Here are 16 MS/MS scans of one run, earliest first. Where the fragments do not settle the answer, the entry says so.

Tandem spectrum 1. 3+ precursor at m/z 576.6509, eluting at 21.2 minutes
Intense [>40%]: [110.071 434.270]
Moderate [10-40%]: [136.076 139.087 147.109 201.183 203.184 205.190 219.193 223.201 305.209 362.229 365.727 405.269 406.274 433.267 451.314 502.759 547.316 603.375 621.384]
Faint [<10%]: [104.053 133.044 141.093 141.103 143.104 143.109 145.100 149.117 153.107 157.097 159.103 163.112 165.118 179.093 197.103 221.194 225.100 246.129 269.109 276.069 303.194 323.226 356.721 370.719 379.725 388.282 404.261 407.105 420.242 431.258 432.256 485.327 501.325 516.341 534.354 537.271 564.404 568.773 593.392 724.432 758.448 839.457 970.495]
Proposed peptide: K(itraq8)TSHMDC(cam)IK(itraq8)
Est. probability: 0.65
Close rivals: (itraq8)-KTSHMDC(cam)IK(itraq8) (prob. 0.30)
Too few site-determining ions to place the modification firmly.
Annotated peaks under the best match: 451.31 = y1; 564.40 = y2; 724.43 = y3; 839.46 = y4; 970.50 = y5; 534.35 = b2; 621.38 = b3; 758.45 = b4; 379.73 = b4++; 502.76 = b6++; 516.34 = b2-H2O; 603.38 = b3-H2O; 370.72 = b4-H2O++; 593.39 = a3; 407.11 = internal-MDC(cam); 104.05 = Imm-M; 110.07 = Imm-H; 133.04 = Imm-C(cam); 305.21 = intact tag

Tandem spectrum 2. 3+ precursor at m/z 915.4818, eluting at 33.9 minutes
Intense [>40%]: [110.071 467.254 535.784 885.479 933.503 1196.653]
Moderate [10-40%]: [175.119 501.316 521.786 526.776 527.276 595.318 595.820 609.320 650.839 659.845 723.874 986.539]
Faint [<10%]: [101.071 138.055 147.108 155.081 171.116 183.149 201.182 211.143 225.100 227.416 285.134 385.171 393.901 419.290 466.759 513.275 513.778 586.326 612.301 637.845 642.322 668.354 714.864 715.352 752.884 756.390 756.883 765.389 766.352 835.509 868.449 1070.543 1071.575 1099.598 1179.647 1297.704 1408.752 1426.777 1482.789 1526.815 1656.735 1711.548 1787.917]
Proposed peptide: (itraq8)-RGTQADHFTQTPLTPGTEVQVR picked at isotope +1
Est. probability: 0.99
Annotated peaks: 175.12 = y1; 501.32 = y4; 885.48 = y8; 986.54 = y9; 1099.60 = y10; 1196.65 = y11; 1297.70 = y12; 1526.82 = y14; 933.50 = b6; 467.25 = b6++; 535.78 = b7++; 609.32 = b8++; 659.85 = b9++; 723.87 = b10++; 868.45 = y8-NH3; 1179.65 = y11-NH3; 1408.75 = y13-NH3; 526.78 = b7-H2O++; 527.28 = b7-NH3++; 650.84 = b9-H2O++; 714.86 = b10-H2O++; 715.35 = b10-NH3++; 765.39 = b11-H2O++; 155.08 = internal-PG; 183.15 = internal-PL-CO; 211.14 = internal-PL; 285.13 = internal-HF; 385.17 = internal-PGTE; 612.30 = internal-PGTEVQ; 101.07 = Imm-Q; 110.07 = Imm-H

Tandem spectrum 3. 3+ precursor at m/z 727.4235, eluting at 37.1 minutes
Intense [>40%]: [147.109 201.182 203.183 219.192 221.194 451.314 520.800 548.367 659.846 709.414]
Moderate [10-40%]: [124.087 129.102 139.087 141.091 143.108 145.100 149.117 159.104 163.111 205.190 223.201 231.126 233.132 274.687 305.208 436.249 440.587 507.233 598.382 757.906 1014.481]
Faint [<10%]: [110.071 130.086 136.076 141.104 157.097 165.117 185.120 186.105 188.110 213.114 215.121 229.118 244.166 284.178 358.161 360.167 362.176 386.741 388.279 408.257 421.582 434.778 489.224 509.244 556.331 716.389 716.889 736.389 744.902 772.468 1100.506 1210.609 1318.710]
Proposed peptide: (itraq8)-MK(itraq8)GDYDITVPK(itraq8) picked at isotope +1
Est. probability: 0.99
Annotated peaks: 451.31 = y1; 548.37 = y2; 274.69 = y2++; 436.25 = b1; 434.78 = b2++; 520.80 = b4++; 659.85 = b6++; 716.39 = b7++; 757.91 = b8-H2O++; 408.26 = a1; 136.08 = Imm-Y; 305.21 = intact tag; 716.89 = b7++ M+1

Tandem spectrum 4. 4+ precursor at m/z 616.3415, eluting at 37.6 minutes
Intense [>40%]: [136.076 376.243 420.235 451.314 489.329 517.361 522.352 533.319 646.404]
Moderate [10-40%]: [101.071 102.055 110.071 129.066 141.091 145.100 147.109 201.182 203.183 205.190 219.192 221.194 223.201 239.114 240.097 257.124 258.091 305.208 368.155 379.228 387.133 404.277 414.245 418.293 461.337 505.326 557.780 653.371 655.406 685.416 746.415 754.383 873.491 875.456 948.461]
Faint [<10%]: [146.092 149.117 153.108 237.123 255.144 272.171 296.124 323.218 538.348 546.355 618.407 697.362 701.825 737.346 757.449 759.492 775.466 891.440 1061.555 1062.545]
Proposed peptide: (itraq8)-DLLLQQQQQLGHGGPEAAPR picked at isotope +2
Est. probability: 0.95
Annotated peaks: 272.17 = y2; 414.25 = y4; 697.36 = y7; 754.38 = y8; 891.44 = y9; 948.46 = y10; 1061.56 = y11; 420.24 = b1; 533.32 = b2; 646.40 = b3; 759.49 = b4; 255.14 = y2-NH3; 873.49 = b13-H2O++; 505.33 = a2; 618.41 = a3; 101.07 = Imm-Q; 102.06 = Imm-E; 110.07 = Imm-H

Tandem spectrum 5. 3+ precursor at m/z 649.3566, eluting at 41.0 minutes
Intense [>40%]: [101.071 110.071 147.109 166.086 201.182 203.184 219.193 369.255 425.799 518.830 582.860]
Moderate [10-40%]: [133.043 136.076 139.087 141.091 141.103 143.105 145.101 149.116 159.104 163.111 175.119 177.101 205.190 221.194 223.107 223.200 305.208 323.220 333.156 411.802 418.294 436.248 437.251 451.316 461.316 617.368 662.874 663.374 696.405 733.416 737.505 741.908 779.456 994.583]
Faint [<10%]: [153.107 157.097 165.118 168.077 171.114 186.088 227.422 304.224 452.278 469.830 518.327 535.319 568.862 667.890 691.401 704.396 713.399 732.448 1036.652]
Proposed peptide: (itraq8)-K(itraq8)LADQC(cam)TGLQGF
Est. probability: 0.99
Annotated peaks: 166.09 = y1; 223.11 = y2; 737.51 = b1; 369.26 = b1++; 425.80 = b2++; 461.32 = b3++; 1036.65 = b4; 518.83 = b4++; 582.86 = b5++; 662.87 = b6++; 713.40 = b7++; 741.91 = b8++; 704.40 = b7-H2O++; 101.07 = Imm-Q; 133.04 = Imm-C(cam); 305.21 = intact tag; 663.37 = b6++ M+1

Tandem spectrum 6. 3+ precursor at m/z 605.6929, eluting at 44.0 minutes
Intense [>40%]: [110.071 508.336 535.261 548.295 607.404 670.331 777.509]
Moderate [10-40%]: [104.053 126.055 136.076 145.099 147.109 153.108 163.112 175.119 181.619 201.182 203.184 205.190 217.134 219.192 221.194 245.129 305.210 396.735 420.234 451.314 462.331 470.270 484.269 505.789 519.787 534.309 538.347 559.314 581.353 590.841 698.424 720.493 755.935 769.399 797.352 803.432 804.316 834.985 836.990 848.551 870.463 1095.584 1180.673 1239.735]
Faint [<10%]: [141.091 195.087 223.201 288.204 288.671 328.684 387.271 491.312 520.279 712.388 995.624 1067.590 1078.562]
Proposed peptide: (itraq8)-DRPFFQGLVK(itraq8)
Est. probability: 0.60
Close rivals: (itraq8)-DRPFFQLGVK(itraq8) (prob. 0.15)
These differ by one swap of neighbours.
Annotated peaks under the best match: 451.31 = y1; 720.49 = y4; 848.55 = y5; 995.62 = y6; 1239.74 = y8; 698.42 = y9++; 420.23 = b1; 288.67 = b2++; 484.27 = b5++; 1095.58 = b6; 548.30 = b6++; 559.31 = b2-NH3; 328.68 = b3-NH3++; 803.43 = b4-NH3; 1078.56 = b6-NH3; 1067.59 = a6; 305.21 = intact tag

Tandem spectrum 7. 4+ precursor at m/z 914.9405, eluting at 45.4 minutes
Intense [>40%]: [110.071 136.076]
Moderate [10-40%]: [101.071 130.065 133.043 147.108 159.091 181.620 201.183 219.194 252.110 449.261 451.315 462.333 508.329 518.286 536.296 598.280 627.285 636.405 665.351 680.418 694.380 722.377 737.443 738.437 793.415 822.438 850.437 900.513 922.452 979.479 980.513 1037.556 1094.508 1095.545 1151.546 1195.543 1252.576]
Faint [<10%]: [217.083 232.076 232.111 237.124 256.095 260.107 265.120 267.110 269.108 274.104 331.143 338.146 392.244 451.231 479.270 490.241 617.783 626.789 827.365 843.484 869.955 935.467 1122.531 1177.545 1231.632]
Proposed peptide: (itraq8)-SSWQEGDTYAC(cam)VVMHEALHNH(cam)YTQK(itraq8)
Est. probability: 0.40
Close rivals: (itraq8)-SSWQEGDTYAC(cam)VVMH(cam)EALHNHYTQK(itraq8) (prob. 0.10); (itraq8)-SSWQEGDTYAC(cam)VVMHE(cam)ALHNHYTQK(itraq8) (prob. 0.10)
Too few site-determining ions to place the modification firmly.
Annotated peaks under the best match: 451.32 = y1; 680.42 = y3; 843.48 = y4; 1037.56 = y5; 869.96 = y11++; 935.47 = y12++; 392.24 = b1; 479.27 = b2; 665.35 = b3; 793.42 = b4; 922.45 = b5; 979.48 = b6; 1094.51 = b7; 1195.54 = b8; 1177.55 = b8-H2O; 274.10 = internal-GDT; 331.14 = internal-AC(cam)V; 338.15 = internal-HEA; 451.23 = internal-HEAL; 101.07 = Imm-Q; 110.07 = Imm-H; 133.04 = Imm-C(cam); 136.08 = Imm-Y; 159.09 = Imm-W

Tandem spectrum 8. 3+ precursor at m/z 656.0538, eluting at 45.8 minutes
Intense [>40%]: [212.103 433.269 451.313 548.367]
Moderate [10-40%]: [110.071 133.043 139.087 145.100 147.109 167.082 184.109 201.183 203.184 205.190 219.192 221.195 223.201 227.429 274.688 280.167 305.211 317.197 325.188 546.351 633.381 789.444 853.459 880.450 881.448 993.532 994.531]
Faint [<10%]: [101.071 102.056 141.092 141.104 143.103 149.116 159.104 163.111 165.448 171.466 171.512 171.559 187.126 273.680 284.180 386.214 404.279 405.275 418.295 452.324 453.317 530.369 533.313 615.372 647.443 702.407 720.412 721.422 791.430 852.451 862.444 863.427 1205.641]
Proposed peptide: (itraq8)-QLSSC(cam)LPNIVPK(itraq8) picked at isotope +2
Est. probability: 0.98
Annotated peaks: 451.31 = y1; 548.37 = y2; 274.69 = y2++; 647.44 = y3; 433.27 = b1; 546.35 = b2; 633.38 = b3; 720.41 = b4; 880.45 = b5; 993.53 = b6; 615.37 = b3-H2O; 702.41 = b4-H2O; 862.44 = b5-H2O; 863.43 = b5-NH3; 405.28 = a1; 852.45 = a5; 101.07 = Imm-Q; 133.04 = Imm-C(cam); 305.21 = intact tag; 721.42 = b4 M+1; 853.46 = a5 M+1; 881.45 = b5 M+1; 994.53 = b6 M+1

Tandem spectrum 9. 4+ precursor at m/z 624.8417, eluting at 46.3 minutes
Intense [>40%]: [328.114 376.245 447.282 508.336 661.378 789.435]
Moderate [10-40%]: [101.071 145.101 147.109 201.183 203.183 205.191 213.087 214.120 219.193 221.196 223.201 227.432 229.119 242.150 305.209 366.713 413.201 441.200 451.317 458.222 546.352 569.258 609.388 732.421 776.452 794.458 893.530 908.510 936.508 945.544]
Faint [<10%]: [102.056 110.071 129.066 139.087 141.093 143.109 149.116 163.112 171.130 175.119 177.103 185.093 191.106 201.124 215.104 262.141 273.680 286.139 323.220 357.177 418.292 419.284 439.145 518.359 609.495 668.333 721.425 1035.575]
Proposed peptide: (itraq8)-AAVDAGFVPN(deam)DLQVGQTGK(itraq8)
Est. probability: 0.70
Close rivals: (itraq8)-AAVDAGFVPNDLQ(deam)VGQTGK(itraq8) (prob. 0.10); (itraq8)-AAVDAGFVPNDLQVGQTGK(itraq8) picked at isotope +1 (prob. 0.05)
The 1 Da shift has two readings: isotope or deamidation.
Annotated peaks under the best match: 451.32 = y1; 508.34 = y2; 609.39 = y3; 794.46 = y5; 893.53 = y6; 376.25 = b1; 447.28 = b2; 546.35 = b3; 661.38 = b4; 732.42 = b5; 789.44 = b6; 936.51 = b7; 1035.58 = b8; 776.45 = y5-H2O; 419.28 = a2; 518.36 = a3; 908.51 = a7; 129.07 = internal-AG; 213.09 = internal-PN(deam); 229.12 = internal-DL; 242.15 = internal-LQ; 286.14 = internal-AVD; 328.11 = internal-PN(deam)D; 357.18 = internal-DLQ; 101.07 = Imm-Q; 305.21 = intact tag

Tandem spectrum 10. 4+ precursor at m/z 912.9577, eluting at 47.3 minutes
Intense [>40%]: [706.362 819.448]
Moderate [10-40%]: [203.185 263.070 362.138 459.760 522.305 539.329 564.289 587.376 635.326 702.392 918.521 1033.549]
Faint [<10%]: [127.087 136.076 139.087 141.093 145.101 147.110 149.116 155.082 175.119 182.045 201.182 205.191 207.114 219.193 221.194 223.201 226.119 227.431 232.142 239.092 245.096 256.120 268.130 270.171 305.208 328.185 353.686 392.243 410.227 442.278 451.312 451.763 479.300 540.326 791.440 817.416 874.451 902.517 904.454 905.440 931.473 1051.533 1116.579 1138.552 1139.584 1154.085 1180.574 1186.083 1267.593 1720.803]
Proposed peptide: (itraq8)-SGDAAIVEMVP(ox)GK(itraq8)PMC(cam)VESFSQYPPLGR picked at isotope +2
Est. probability: 0.55
Close rivals: (itraq8)-SGDAAIVEM(ox)VPGK(itraq8)PMC(cam)VESFSQ(deam)YPPLGR picked at isotope +1 (prob. 0.10); (itraq8)-SGDAAIVEMVPGK(itraq8)PM(ox)C(cam)VESFSQYPPLGR picked at isotope +2 (prob. 0.10); (itraq8)-SGDAAIVEM(ox)VPGK(itraq8)PMC(cam)VESFSQYPPLGR picked at isotope +2 (prob. 0.05)
Annotated peaks under the best match: 175.12 = y1; 232.14 = y2; 442.28 = y4; 539.33 = y5; 270.17 = y5++; 702.39 = y6; 392.24 = b1; 564.29 = b3; 635.33 = b4; 706.36 = b5; 819.45 = b6; 918.52 = b7; 522.31 = y5-NH3; 587.38 = internal-GK(itraq8)P; 136.08 = Imm-Y

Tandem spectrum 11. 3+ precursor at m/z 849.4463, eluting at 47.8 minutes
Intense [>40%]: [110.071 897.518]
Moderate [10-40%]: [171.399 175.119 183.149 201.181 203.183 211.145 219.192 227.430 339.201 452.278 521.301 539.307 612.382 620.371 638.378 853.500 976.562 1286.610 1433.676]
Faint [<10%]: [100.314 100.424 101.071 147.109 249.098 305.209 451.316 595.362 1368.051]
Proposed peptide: (itraq8)-FSVPLQHFC(cam)GGDPSTPIQVR
Est. probability: 0.90
Annotated peaks: 175.12 = y1; 612.38 = y5; 897.52 = y8; 1286.61 = y12; 1433.68 = y13; 452.28 = b1; 539.31 = b2; 638.38 = b3; 976.56 = b6; 595.36 = y5-NH3; 521.30 = b2-H2O; 620.37 = b3-H2O; 183.15 = internal-PL-CO; 211.15 = internal-PL; 339.20 = internal-PLQ; 101.07 = Imm-Q; 110.07 = Imm-H; 305.21 = intact tag

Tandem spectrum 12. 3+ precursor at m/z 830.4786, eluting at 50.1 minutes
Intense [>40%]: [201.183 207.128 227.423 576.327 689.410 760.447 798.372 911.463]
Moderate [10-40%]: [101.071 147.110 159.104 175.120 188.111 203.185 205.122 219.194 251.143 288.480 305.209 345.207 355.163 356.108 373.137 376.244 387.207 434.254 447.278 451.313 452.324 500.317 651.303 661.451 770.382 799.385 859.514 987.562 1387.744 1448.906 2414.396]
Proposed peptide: (itraq8)-AAELAVQNEVGLVDNPLK(itraq8) picked at isotope +1
Est. probability: 0.95
Annotated peaks: 451.31 = y1; 661.45 = y3; 376.24 = b1; 447.28 = b2; 576.33 = b3; 689.41 = b4; 760.45 = b5; 859.51 = b6; 987.56 = b7; 101.07 = Imm-Q; 305.21 = intact tag

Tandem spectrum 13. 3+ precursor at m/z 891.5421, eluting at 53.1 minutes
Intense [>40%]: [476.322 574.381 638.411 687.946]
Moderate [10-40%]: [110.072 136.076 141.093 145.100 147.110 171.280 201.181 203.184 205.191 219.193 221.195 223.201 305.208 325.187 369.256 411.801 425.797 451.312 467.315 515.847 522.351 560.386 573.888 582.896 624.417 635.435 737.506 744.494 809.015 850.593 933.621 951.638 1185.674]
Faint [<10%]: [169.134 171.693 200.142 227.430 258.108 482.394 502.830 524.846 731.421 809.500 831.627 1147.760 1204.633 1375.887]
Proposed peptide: (itraq8)-K(itraq8)LTPVQVLEYGEAIAK(itraq8) picked at isotope +1
Est. probability: 0.99
Annotated peaks: 451.31 = y1; 522.35 = y2; 635.44 = y3; 737.51 = b1; 369.26 = b1++; 850.59 = b2; 425.80 = b2++; 951.64 = b3; 476.32 = b3++; 524.85 = b4++; 1147.76 = b5; 574.38 = b5++; 638.41 = b6++; 687.95 = b7++; 744.49 = b8++; 809.02 = b9++; 933.62 = b3-H2O; 467.32 = b3-H2O++; 515.85 = b4-H2O++; 258.11 = internal-GEA; 325.19 = internal-PVQ; 136.08 = Imm-Y; 305.21 = intact tag

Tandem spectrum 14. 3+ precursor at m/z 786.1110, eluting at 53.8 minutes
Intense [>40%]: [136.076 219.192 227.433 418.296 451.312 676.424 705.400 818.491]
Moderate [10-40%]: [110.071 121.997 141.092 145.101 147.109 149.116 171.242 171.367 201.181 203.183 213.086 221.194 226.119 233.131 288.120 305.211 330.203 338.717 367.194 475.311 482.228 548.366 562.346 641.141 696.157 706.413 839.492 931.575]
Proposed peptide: (itraq8)-ITADLLSN(deam)GIDVYPQK(itraq8)
Est. probability: 0.85
Annotated peaks: 451.31 = y1; 676.42 = y3; 338.72 = y3++; 839.49 = y4; 418.30 = b1; 705.40 = b4; 818.49 = b5; 931.58 = b6; 562.35 = y2-NH3; 330.20 = y3-NH3++; 226.12 = internal-PQ; 288.12 = internal-TAD; 136.08 = Imm-Y; 305.21 = intact tag

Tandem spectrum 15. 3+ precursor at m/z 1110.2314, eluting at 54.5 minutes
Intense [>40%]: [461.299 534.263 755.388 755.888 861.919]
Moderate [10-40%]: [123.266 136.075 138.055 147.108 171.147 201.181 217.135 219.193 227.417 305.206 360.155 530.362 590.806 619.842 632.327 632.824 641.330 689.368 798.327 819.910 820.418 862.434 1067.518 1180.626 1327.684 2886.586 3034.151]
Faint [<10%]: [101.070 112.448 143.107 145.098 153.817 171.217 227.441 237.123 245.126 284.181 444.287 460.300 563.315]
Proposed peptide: (itraq8)-RPC(cam)FSDLTLDETYVPK(itraq8)PFDGESF
Est. probability: 0.90
Annotated peaks: 798.33 = y7; 1327.68 = y9; 1067.52 = b6; 534.26 = b6++; 1180.63 = b7; 590.81 = b7++; 641.33 = b8++; 755.39 = b10++; 819.91 = b11++; 632.33 = b8-H2O++; 632.82 = b8-NH3++; 689.37 = b9-NH3++; 861.92 = b12-NH3++; 530.36 = a2; 217.14 = internal-PF-CO; 245.13 = internal-PF; 360.16 = internal-PFD; 136.08 = Imm-Y; 755.89 = b10++ M+1; 820.42 = b11++ M+1

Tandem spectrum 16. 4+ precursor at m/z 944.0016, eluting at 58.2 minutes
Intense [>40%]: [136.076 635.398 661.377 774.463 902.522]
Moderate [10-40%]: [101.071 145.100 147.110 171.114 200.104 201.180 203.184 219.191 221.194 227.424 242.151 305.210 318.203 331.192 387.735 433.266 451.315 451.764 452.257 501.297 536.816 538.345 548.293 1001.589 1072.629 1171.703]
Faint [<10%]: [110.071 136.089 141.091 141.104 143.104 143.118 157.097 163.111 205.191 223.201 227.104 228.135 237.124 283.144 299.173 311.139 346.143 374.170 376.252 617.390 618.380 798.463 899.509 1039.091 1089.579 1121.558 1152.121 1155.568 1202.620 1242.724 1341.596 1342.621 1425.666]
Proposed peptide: (itraq8)-QDLIQVAVAQYADTVRPEFYFNTYPSK(itraq8) picked at isotope +1
Est. probability: 0.95
Annotated peaks: 451.32 = y1; 538.35 = y2; 635.40 = y3; 318.20 = y3++; 798.46 = y4; 899.51 = y5; 433.27 = b1; 548.29 = b2; 661.38 = b3; 774.46 = b4; 902.52 = b5; 1001.59 = b6; 1072.63 = b7; 1171.70 = b8; 1242.72 = b9; 617.39 = y3-H2O; 618.38 = y3-NH3; 200.10 = internal-AQ; 228.14 = internal-QV; 283.14 = internal-FY-CO; 311.14 = internal-FY; 374.17 = internal-PEF; 101.07 = Imm-Q; 136.08 = Imm-Y; 305.21 = intact tag

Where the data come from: The sample is from Capra hircus. The sample was digested using trypsin. Spectra were acquired on Q Exactive HF.